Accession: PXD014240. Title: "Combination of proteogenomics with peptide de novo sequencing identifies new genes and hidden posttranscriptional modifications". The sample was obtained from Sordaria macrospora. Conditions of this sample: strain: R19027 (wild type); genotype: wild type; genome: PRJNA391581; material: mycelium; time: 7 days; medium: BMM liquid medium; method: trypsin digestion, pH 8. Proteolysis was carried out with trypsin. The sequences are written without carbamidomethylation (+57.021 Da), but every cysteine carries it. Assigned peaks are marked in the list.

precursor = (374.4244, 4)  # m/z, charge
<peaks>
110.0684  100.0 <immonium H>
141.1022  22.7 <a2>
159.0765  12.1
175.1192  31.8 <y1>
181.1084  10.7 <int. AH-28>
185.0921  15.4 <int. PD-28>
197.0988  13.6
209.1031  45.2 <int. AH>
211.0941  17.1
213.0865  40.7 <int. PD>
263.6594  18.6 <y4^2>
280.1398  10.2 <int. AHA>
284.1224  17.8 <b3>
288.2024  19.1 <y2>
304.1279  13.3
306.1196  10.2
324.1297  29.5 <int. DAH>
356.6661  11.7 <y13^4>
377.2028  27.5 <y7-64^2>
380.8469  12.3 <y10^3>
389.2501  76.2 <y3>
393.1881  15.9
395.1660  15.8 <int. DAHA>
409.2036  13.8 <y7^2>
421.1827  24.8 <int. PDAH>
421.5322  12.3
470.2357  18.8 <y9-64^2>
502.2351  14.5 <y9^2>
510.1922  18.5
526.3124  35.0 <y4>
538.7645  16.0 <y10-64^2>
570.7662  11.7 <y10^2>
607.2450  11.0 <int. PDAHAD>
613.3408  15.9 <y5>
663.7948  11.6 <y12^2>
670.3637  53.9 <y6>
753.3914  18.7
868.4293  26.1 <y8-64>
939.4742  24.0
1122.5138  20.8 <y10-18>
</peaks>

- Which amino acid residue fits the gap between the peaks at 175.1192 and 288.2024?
  A gap of 113.0832 fits leucine or isoleucine (L/I), residue mass 113.0841.

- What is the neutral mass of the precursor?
  Taking the proton mass 1.00728 off the m/z and then multiplying by 4 gives 1493.668 Da.

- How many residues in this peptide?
  14 amino acid residues.

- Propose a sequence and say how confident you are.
  APDAHADM(ox)GSHTIR [0.99]